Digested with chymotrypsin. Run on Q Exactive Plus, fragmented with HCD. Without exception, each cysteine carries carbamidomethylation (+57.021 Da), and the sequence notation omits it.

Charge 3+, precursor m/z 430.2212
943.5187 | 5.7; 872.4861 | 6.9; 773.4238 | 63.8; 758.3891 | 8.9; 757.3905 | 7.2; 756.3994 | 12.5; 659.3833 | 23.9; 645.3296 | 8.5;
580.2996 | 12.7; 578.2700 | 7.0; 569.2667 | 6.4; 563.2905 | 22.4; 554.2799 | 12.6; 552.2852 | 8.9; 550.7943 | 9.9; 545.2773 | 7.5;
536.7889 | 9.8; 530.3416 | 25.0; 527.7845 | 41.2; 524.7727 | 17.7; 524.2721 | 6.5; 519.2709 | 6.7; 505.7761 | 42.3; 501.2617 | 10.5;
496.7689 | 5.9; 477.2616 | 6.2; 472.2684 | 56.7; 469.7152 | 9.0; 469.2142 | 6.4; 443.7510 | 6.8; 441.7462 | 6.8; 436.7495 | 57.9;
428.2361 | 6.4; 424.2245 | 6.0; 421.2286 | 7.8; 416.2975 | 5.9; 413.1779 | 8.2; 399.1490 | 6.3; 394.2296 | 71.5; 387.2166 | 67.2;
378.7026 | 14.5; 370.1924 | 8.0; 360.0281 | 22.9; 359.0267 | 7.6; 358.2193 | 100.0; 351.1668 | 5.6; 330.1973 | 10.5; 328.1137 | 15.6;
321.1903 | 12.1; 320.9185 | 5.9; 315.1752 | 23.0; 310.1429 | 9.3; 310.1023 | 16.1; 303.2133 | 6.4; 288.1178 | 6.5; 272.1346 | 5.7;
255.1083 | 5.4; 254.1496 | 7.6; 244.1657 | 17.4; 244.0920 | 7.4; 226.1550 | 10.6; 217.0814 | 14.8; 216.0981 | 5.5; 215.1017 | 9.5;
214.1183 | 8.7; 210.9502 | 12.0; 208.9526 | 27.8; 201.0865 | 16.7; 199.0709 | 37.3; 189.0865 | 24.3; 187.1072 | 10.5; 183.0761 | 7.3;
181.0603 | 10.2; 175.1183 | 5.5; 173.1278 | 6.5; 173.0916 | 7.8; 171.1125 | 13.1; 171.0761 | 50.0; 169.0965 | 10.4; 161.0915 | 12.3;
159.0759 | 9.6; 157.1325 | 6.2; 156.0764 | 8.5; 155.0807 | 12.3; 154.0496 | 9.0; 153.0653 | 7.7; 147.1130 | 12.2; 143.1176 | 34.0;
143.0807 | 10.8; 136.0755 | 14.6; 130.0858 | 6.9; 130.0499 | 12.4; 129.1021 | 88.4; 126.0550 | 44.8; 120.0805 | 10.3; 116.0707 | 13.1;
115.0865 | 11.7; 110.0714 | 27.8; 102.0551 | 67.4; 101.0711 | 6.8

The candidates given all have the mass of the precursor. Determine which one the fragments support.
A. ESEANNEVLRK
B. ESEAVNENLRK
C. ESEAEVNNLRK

The answer is B, ESEAVNENLRK. The matched b and y ions number 10 for A, 14 for B and 11 for C.

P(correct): 99%
Ion assignments:
ion	m/z
a1	102.0551
y1-H2O	129.1021
y1-NH3	130.0858
y1	147.1130
a2	189.0865
b2-H2O	199.0709
b2	217.0814
int(SEA)	288.1178
y2	303.2133
y5-H2O++	321.1903
b3-H2O	328.1137
y5++	330.1973
y6-NH3++	378.7026
y6++	387.2166
b4-H2O	399.1490
y3	416.2975
y7-NH3++	428.2361
y7++	436.7495
y8++	472.2684
y9-H2O++	527.7845
y4	530.3416
y9++	536.7889
y10++	580.2996
y5	659.3833
y6-NH3	756.3994
y6	773.4238
y7	872.4861